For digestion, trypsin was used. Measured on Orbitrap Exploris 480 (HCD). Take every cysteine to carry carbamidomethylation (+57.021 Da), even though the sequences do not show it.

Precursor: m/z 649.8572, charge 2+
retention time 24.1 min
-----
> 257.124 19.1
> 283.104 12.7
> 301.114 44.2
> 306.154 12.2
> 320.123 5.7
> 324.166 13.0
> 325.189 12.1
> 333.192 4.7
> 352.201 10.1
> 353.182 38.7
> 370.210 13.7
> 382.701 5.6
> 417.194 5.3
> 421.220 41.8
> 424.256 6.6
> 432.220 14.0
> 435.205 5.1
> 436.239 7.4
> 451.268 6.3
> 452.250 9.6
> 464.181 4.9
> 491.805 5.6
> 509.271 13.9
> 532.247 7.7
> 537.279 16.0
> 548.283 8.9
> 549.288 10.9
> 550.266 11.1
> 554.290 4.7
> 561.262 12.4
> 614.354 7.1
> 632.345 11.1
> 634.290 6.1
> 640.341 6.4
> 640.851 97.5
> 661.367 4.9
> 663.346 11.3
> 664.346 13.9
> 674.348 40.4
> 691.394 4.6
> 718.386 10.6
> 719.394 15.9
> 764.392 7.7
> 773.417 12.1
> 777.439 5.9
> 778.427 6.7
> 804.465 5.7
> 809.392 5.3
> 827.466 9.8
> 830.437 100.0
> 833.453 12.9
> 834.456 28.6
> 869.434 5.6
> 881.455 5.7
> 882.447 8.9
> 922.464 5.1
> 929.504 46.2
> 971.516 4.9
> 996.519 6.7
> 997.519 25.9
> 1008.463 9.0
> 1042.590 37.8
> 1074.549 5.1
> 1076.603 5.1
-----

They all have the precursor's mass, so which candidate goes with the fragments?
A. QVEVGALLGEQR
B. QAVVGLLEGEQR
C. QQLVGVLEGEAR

C.

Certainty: 0.99
Interpreted peaks: {"432.220": "y4", "561.262": "y5", "674.348": "y6", "773.417": "y7", "830.437": "y8", "929.504": "y9", "1042.590": "y10", "257.124": "b2", "370.210": "b3", "352.201": "b3-H2O", "353.182": "b3-NH3", "451.268": "b4-H2O", "452.250": "b4-NH3", "509.271": "b5-NH3", "640.851": "prec-H2O 2+"}